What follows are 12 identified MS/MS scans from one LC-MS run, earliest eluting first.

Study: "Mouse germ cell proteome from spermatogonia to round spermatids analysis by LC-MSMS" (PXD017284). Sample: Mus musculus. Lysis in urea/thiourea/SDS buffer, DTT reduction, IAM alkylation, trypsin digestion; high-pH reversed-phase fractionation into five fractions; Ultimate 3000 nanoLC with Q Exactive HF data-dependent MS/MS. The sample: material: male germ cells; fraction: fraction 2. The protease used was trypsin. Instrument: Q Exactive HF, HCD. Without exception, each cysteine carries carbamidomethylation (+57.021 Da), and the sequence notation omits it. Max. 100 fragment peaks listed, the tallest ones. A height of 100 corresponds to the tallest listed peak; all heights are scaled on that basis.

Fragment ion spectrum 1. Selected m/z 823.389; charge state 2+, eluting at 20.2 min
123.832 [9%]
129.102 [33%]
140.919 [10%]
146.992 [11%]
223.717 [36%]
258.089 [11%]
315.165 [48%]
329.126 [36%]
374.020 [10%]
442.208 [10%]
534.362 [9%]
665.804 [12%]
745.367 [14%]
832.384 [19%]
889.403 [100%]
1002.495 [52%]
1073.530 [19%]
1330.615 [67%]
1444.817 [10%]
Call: KDAPCALGSGGASGSGPR isolated at M+1
Confidence in the match: fairly high
Not ruled out: n/a
Share of listed intensity explained: 75%
Bonds covered: 6 of 17
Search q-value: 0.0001
Residues whose order the peaks leave open: K1-A3, P4-C5, G10-R18
Ions assigned: 258.089 -> internal PC; 315.165 -> b3; 329.126 -> internal APC; 442.208 -> b9-NH3²⁺; 665.804 -> y15²⁺; 745.367 -> y9; 832.384 -> y10; 889.403 -> y11; 1002.495 -> y12; 1073.530 -> y13; 1330.615 -> y15

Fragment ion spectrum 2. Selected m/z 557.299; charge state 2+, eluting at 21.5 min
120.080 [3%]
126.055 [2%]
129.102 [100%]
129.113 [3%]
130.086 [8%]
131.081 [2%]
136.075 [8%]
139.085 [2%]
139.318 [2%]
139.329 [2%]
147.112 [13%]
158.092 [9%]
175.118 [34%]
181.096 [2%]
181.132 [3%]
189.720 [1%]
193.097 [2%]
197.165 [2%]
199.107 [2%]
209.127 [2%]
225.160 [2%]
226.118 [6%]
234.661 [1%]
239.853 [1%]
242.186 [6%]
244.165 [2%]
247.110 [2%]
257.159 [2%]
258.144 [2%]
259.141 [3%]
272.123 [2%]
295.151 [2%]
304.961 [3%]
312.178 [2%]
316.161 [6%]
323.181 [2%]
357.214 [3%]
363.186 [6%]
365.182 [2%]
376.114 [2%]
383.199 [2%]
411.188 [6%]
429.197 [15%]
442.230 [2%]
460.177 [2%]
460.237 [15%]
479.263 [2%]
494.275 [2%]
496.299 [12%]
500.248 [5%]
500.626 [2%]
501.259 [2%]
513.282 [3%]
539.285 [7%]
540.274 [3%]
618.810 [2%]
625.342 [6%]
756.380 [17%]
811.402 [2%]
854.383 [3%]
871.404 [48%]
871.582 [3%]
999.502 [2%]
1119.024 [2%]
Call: LKDMELAHR isolated at M+1
Confidence in the match: high
Not ruled out: n/a
Share of listed intensity explained: 37%
Bonds covered: 7 of 8
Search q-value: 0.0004
Species: Mus musculus
Residues whose order the peaks leave open: L6-A7
Ions assigned: 129.113 -> immonium R; 158.092 -> y1-NH3; 175.118 -> y1; 225.160 -> b2-NH3; 242.186 -> b2; 295.151 -> y2-NH3; 312.178 -> y2; 357.214 -> b3; 376.114 -> internal DME; 496.299 -> y4; 500.248 -> y8²⁺; 625.342 -> y5; 756.380 -> y6; 854.383 -> y7-NH3; 871.404 -> y7; 999.502 -> y8

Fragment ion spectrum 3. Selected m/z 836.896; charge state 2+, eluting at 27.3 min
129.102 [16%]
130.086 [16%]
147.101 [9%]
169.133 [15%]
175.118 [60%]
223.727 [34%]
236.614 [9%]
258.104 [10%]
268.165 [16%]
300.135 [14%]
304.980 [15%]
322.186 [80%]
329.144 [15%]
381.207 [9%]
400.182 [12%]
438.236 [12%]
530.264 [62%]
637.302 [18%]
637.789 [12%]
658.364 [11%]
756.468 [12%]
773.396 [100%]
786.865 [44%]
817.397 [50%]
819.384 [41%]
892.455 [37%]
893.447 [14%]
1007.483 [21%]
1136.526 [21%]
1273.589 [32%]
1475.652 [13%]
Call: VPAMHEDSFKPSGNR isolated at M+1
Confidence in the match: high
Not ruled out: n/a
Share of listed intensity explained: 44%
Bonds covered: 10 of 14
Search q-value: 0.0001
Species: Mus musculus
Residues whose order the peaks leave open: S8-F9, P11-N14
Ions assigned: 169.133 -> a2; 175.118 -> y1; 268.165 -> b3; 300.135 -> internal PAM; 530.264 -> y5; 637.302 -> y11²⁺; 658.364 -> y6; 786.865 -> y14²⁺; 892.455 -> y8; 1007.483 -> y9; 1136.526 -> y10; 1273.589 -> y11; 1475.652 -> y13

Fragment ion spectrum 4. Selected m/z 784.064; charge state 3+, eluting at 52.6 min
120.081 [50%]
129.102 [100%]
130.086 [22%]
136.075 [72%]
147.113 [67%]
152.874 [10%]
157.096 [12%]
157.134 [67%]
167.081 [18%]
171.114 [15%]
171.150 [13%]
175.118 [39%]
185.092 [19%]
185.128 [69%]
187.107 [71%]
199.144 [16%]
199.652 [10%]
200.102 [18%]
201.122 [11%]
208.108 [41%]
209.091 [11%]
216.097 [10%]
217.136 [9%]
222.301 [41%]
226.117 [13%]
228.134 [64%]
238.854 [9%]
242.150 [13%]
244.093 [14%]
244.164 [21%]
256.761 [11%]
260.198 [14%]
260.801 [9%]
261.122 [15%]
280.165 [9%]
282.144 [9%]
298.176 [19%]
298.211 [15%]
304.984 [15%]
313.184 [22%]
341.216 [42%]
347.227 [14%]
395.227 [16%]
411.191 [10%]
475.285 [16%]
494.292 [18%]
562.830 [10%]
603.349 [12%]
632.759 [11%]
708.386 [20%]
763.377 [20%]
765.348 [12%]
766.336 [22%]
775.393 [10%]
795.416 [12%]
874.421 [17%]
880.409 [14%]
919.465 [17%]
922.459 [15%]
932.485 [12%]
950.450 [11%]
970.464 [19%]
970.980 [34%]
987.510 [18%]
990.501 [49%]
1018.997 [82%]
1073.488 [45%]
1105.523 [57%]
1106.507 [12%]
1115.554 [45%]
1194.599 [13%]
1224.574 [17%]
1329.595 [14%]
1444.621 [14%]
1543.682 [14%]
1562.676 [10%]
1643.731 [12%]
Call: LAQPPSLVVDSHDAGVCQQSLK isolated at M+1
Confidence in the match: high
Not ruled out: n/a
Share of listed intensity explained: 46%
Bonds covered: 15 of 21
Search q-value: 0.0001
Species: Mus musculus
Residues whose order the peaks leave open: L1-A2, P5-V8, S11-H12, G15-V16
Ions assigned: 129.102 -> y1-H2O; 130.086 -> y1-NH3; 147.113 -> y1; 157.134 -> a2; 185.128 -> b2; 228.134 -> internal AGV; 244.093 -> internal DAG; 260.198 -> y2; 280.165 -> internal PSL-H2O; 282.144 -> internal PPS; 298.176 -> internal PSL; 313.184 -> b3; 347.227 -> y3; 395.227 -> internal PPSL; 475.285 -> y4; 494.292 -> internal PPSLV; 603.349 -> y5; 763.377 -> y6; 919.465 -> y8; 970.464 -> y18²⁺; 990.501 -> y9; 1018.997 -> y19²⁺; 1105.523 -> y10; 1224.574 -> y11-H2O; 1329.595 -> y12; 1444.621 -> y13; 1543.682 -> y14

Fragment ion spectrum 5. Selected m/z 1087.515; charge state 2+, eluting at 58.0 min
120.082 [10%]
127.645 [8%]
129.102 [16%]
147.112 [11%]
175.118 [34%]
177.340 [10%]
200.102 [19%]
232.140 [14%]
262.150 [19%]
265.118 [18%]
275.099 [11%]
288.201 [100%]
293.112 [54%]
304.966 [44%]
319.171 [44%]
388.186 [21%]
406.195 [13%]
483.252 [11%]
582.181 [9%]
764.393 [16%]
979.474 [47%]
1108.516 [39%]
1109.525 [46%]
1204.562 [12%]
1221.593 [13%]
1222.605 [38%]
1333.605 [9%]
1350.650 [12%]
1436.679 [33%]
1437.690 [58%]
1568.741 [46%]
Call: EYIAQMSQLEGGTGSSTISGR isolated at M+2
Confidence in the match: high
Not ruled out: n/a
Share of listed intensity explained: 64%
Bonds covered: 10 of 20
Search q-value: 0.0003
Residues whose order the peaks leave open: E1-Y2, A4-M6, S7-Q8, G11-T13, G14-I18
Ions assigned: 175.118 -> y1; 200.102 -> internal AQ; 232.140 -> y2; 265.118 -> a2; 275.099 -> b2-H2O; 293.112 -> b2; 319.171 -> y3; 388.186 -> b3-H2O; 406.195 -> b3; 764.393 -> y8; 979.474 -> y11; 1108.516 -> y12; 1109.525 -> y12+i; 1204.562 -> y13-NH3; 1221.593 -> y13; 1222.605 -> y13+i; 1436.679 -> y15; 1437.690 -> y15+i

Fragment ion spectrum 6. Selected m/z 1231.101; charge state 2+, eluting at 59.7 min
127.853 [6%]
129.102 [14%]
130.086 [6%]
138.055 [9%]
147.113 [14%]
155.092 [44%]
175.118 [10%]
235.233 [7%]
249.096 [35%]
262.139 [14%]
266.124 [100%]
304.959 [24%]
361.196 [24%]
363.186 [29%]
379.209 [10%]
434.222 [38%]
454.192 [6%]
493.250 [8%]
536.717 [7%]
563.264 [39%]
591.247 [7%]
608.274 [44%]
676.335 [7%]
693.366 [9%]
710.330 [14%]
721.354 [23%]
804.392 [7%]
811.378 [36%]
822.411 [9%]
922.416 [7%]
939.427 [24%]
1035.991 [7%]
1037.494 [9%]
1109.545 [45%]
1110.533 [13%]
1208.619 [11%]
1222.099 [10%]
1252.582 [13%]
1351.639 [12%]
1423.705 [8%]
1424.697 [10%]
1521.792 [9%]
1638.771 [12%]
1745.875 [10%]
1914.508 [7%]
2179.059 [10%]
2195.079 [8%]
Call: HQLNDITSQSQVGLQTFEATDK isolated at M+1
Confidence in the match: high
Not ruled out: n/a
Share of listed intensity explained: 80%
Bonds covered: 17 of 21
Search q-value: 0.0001
Species: Mus musculus
Residues whose order the peaks leave open: H1-Q2, S8-Q9, S10-Q11, G13-L14
Ions assigned: 129.102 -> y1-H2O; 130.086 -> y1-NH3; 147.113 -> y1; 249.096 -> b2-NH3; 262.139 -> y2; 266.124 -> b2; 361.196 -> b3-H2O; 363.186 -> y3; 379.209 -> b3; 434.222 -> y4; 493.250 -> b4; 563.264 -> y5; 591.247 -> b5-NH3; 608.274 -> b5; 676.335 -> b12²⁺; 693.366 -> a6; 710.330 -> y6; 721.354 -> b6; 804.392 -> b7-H2O; 811.378 -> y7; 822.411 -> b7; 922.416 -> y8-NH3; 939.427 -> y8; 1037.494 -> b9; 1109.545 -> y10; 1208.619 -> y11; 1222.099 -> p-NH3²⁺; 1252.582 -> b11; 1351.639 -> b12; 1423.705 -> y13; 1424.697 -> y13+i; 1638.771 -> y15; 2195.079 -> y20

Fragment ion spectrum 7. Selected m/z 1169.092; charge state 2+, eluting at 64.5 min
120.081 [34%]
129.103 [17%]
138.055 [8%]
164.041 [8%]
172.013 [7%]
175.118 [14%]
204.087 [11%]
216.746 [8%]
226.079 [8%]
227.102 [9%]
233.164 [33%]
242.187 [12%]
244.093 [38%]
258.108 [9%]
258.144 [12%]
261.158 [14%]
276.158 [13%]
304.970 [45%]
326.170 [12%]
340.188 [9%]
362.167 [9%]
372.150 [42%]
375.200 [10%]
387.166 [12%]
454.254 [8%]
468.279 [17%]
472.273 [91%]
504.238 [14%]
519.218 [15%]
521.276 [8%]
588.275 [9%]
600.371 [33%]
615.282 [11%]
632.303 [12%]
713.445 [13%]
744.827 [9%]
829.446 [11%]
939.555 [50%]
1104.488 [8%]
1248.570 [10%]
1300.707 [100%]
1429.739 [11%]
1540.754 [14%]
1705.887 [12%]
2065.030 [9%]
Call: FLNEQFQEPYTPELKPVEK isolated at M+1
Confidence in the match: high
Not ruled out: n/a
Share of listed intensity explained: 77%
Bonds covered: 11 of 18
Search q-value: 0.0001
Species: Mus musculus
Residues whose order the peaks leave open: F1-L2, F6-Q7, P9-T11, P12-E13, P16-V17, E18-K19
Ions assigned: 120.081 -> immonium F; 129.103 -> y1-H2O; 226.079 -> internal NE-H2O; 227.102 -> internal EP; 233.164 -> a2; 242.187 -> internal LK; 244.093 -> internal NE; 258.108 -> internal EQ; 258.144 -> y2-H2O; 261.158 -> b2; 276.158 -> y2; 326.170 -> internal PVE; 362.167 -> internal PYT; 372.150 -> internal NEQ; 375.200 -> b3; 454.254 -> y4-H2O; 468.279 -> internal PELK; 472.273 -> y4; 504.238 -> b4; 519.218 -> internal NEQF; 600.371 -> y5; 615.282 -> b5-NH3; 632.303 -> b5; 713.445 -> y6; 939.555 -> y8; 1300.707 -> y11; 1429.739 -> y12; 1540.754 -> y13-NH3

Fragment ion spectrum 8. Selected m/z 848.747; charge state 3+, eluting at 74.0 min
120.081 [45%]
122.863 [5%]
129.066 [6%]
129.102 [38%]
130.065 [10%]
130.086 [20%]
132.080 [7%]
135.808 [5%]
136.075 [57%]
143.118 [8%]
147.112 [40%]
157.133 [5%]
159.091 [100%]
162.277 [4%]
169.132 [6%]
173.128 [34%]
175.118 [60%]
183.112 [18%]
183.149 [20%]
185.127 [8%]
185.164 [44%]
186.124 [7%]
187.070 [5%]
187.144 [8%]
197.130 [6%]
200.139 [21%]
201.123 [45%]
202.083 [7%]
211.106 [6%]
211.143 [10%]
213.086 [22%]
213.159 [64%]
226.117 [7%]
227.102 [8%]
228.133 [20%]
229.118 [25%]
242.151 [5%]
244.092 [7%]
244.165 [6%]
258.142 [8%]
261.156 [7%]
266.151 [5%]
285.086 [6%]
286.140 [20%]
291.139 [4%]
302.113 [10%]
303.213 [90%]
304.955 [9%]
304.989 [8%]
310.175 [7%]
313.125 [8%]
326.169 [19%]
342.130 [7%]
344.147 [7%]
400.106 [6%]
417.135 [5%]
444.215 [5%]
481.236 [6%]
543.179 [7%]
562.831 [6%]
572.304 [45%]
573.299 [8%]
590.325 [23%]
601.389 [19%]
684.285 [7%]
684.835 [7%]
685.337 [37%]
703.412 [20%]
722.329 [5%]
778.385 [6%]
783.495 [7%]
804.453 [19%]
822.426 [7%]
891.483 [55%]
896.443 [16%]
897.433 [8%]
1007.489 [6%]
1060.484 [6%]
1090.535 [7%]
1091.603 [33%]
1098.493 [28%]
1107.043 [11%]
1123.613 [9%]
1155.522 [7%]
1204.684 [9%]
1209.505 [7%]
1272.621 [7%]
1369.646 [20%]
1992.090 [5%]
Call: GSWDDLVEGHNELSISTLTADKR isolated at M+1
Confidence in the match: fairly high
Not ruled out: n/a
Share of listed intensity explained: 31%
Bonds covered: 9 of 22
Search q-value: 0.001
Species: Mus musculus
Residues whose order the peaks leave open: G1-W3, D4-E12, S14-I15, T19-D21
Ions assigned: 159.091 -> immonium W; 175.118 -> y1; 286.140 -> internal VEG; 303.213 -> y2; 313.125 -> b3-H2O; 344.147 -> internal DDL; 543.179 -> b5-H2O; 573.299 -> y5-NH3; 590.325 -> y5; 703.412 -> y6; 804.453 -> y7; 891.483 -> y8; 1091.603 -> y10; 1107.043 -> y20²⁺; 1204.684 -> y11

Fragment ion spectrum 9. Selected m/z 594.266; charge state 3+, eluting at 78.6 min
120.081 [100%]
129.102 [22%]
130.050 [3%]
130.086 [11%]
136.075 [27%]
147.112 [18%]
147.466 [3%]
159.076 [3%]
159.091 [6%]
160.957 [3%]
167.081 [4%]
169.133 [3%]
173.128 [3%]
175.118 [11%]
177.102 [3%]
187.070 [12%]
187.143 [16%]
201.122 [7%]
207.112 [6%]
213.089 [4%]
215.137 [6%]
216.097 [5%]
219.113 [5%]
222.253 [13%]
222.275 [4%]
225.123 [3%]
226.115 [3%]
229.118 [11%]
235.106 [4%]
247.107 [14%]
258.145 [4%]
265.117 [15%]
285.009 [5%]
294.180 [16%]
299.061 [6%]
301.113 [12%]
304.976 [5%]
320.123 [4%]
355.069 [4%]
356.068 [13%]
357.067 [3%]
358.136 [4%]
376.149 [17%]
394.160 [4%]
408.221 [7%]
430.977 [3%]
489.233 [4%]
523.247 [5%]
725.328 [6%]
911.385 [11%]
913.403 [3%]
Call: EYTLQSFGEMADNFK isolated at M+1
Confidence in the match: high
Not ruled out: n/a
Share of listed intensity explained: 67%
Bonds covered: 7 of 14
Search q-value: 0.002
Species: Mus musculus
Residues whose order the peaks leave open: E1-T3, L4-F7, G8-E9, M10-A11
Ions assigned: 120.081 -> immonium F; 129.102 -> y1-H2O; 130.086 -> y1-NH3; 136.075 -> immonium Y; 147.112 -> y1; 159.076 -> internal GE-CO; 187.070 -> internal GE; 187.143 -> internal TL-CO; 207.112 -> internal SF-CO; 215.137 -> internal TL; 216.097 -> internal QS; 235.106 -> internal SF; 265.117 -> a2; 294.180 -> y2; 301.113 -> internal ADN; 376.149 -> b3-H2O; 394.160 -> b3; 408.221 -> y3; 489.233 -> b4-H2O; 523.247 -> y4; 725.328 -> y6; 911.385 -> y8

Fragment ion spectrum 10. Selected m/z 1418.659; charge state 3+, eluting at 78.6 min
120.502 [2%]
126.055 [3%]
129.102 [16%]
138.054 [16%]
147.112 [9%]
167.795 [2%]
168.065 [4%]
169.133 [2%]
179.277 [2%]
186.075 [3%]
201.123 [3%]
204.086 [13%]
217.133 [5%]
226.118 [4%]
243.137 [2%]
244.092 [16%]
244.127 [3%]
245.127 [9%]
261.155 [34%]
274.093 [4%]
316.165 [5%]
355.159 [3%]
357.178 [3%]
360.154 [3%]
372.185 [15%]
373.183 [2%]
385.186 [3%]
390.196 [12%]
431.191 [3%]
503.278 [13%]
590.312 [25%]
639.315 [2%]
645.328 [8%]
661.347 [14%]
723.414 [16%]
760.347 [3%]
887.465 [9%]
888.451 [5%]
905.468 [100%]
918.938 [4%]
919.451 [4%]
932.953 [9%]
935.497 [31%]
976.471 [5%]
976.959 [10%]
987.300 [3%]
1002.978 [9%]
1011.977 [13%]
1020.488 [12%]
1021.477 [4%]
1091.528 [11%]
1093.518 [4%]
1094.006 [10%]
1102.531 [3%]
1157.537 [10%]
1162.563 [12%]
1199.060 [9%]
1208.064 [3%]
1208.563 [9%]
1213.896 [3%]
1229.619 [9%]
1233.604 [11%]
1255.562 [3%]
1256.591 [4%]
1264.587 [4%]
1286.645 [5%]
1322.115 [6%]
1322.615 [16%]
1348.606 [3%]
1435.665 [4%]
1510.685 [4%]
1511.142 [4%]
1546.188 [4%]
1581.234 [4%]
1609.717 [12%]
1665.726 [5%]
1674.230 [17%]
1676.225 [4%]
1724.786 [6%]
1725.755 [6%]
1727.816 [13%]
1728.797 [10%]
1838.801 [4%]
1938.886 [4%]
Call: GGELPLRPDFFGPSQEHSAYQTIDSSSDAAADPFASLENK isolated at M+2
Confidence in the match: high
Not ruled out: n/a
Share of listed intensity explained: 78%
Bonds covered: 28 of 39
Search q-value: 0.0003
Species: Mus musculus
Residues whose order the peaks leave open: G1-E3, P5-R7, P8-D9, P13-E16, P33-F34
Ions assigned: 129.102 -> y1-H2O; 147.112 -> y1; 201.123 -> internal SL; 217.133 -> internal PF-CO; 243.137 -> y4-H2O²⁺; 244.092 -> b3; 244.127 -> y2-NH3; 245.127 -> internal PF; 261.155 -> y2; 316.165 -> internal PFA; 355.159 -> internal AADP; 357.178 -> b4; 360.154 -> internal PDF; 372.185 -> y3-H2O; 390.196 -> y3; 431.191 -> internal ADPF; 503.278 -> y4; 590.312 -> y5; 661.347 -> y6; 723.414 -> b7; 887.465 -> y8-H2O; 888.451 -> y8-NH3; 905.468 -> y8; 932.953 -> b17²⁺; 935.497 -> b9; 976.471 -> b18²⁺; 1002.978 -> b19-H2O²⁺; 1011.977 -> b19²⁺; 1020.488 -> y9; 1091.528 -> y10; 1093.518 -> b20²⁺; 1157.537 -> b21²⁺; 1162.563 -> y11; 1199.060 -> b22-H2O²⁺; 1208.064 -> b22²⁺; 1208.563 -> b22²⁺+i; 1229.619 -> b11; 1233.604 -> y12; 1264.587 -> b23²⁺; 1286.645 -> b12; 1322.115 -> b24²⁺; 1322.615 -> b24²⁺+i; 1348.606 -> y13; 1435.665 -> y14; 1581.234 -> b30²⁺; 1609.717 -> y16; 1665.726 -> b32-NH3²⁺; 1674.230 -> b32²⁺; 1727.816 -> b16; 1938.886 -> y19

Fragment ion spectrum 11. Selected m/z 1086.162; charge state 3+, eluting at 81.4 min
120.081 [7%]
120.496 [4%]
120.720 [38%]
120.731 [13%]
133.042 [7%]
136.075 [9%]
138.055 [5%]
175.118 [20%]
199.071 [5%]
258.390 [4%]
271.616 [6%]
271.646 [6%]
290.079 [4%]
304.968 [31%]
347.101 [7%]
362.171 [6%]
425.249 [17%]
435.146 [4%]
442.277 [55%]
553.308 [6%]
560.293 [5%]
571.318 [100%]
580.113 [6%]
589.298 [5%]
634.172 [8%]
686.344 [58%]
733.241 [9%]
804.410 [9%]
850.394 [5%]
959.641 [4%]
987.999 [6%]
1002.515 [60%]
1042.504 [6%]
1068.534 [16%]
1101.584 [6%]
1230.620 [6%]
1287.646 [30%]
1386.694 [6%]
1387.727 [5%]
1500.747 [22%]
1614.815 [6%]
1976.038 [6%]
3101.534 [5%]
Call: DGDCEGVIFDGDPTYLNVGEVPTPFHTFR isolated at M+2
Confidence in the match: fairly high
Not ruled out: n/a
Share of listed intensity explained: 37%
Bonds covered: 12 of 28
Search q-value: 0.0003
Species: Mus musculus
Residues whose order the peaks leave open: D1-G6, I8-D12, P13-L16, P22-T23, P24-F25, H26-F28
Ions assigned: 120.081 -> immonium F; 133.042 -> immonium C(cam); 136.075 -> immonium Y; 175.118 -> y1; 271.646 -> y4-H2O²⁺; 347.101 -> internal CEG; 362.171 -> internal PTY; 435.146 -> internal FDGD; 560.293 -> y4; 589.298 -> internal PTYLN; 634.172 -> b6; 733.241 -> b7; 804.410 -> y6; 987.999 -> y17²⁺; 1002.515 -> y8; 1101.584 -> y9; 1230.620 -> y10; 1287.646 -> y11; 1386.694 -> y12; 1500.747 -> y13

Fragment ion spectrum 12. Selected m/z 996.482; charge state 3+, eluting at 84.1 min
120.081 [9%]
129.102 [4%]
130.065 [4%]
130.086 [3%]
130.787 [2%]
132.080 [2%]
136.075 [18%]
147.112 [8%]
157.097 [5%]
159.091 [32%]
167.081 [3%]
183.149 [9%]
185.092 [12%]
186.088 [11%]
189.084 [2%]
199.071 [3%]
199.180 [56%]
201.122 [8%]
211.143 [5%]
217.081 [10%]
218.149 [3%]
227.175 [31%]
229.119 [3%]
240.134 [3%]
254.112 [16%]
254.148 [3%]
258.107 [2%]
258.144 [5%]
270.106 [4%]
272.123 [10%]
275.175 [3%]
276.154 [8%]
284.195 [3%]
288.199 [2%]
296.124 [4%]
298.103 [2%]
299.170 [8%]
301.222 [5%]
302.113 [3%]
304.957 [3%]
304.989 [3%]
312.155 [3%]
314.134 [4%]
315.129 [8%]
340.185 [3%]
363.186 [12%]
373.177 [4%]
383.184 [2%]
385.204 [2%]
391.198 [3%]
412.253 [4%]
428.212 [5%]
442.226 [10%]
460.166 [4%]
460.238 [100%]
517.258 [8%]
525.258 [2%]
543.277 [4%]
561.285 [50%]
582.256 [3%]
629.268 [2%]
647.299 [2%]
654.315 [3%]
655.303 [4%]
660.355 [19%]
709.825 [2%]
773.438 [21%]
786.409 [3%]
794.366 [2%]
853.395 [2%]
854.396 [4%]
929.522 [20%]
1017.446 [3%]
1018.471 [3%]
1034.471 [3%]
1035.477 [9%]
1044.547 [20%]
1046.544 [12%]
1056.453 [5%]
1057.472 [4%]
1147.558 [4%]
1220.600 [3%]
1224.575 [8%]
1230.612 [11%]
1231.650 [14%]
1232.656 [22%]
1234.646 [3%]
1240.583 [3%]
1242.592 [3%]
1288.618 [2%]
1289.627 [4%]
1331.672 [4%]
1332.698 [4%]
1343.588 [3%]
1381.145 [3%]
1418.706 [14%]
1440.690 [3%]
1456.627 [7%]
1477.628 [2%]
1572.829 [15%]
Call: ILGQEGDASYLASEISTWDGVIVTPSEK, carrying a sodium ion in place of a proton (+21.982 Da) at an undetermined site
Confidence in the match: fairly high
Not ruled out: n/a
Species: Mus musculus
Ions assigned: 129.102 -> y1-H2O; 130.086 -> y1-NH3; 136.075 -> immonium Y; 147.112 -> y1; 157.097 -> internal GV; 159.091 -> immonium W; 167.081 -> internal PS-H2O; 185.092 -> internal PS; 186.088 -> internal GQ; 199.071 -> internal SE-H2O; 199.180 -> a2; 201.122 -> internal IS; 217.081 -> internal SE; 227.175 -> b2; 258.144 -> y2-H2O; 272.123 -> internal DGV; 276.154 -> y2; 284.195 -> b3; 296.124 -> internal PSE-H2O; 299.170 -> internal LGQ; 302.113 -> internal WD; 314.134 -> internal PSE; 363.186 -> y3; 385.204 -> internal DGVI; 412.253 -> b4; 442.226 -> y4-H2O; 460.238 -> y4; 543.277 -> y5-H2O; 561.285 -> y5; 660.355 -> y6; 773.438 -> y7; 929.522 -> y9; 1044.547 -> y10; 1056.453 -> b10; 1240.583 -> b12; 1331.672 -> y12; 1381.145 -> y26²⁺; 1418.706 -> y13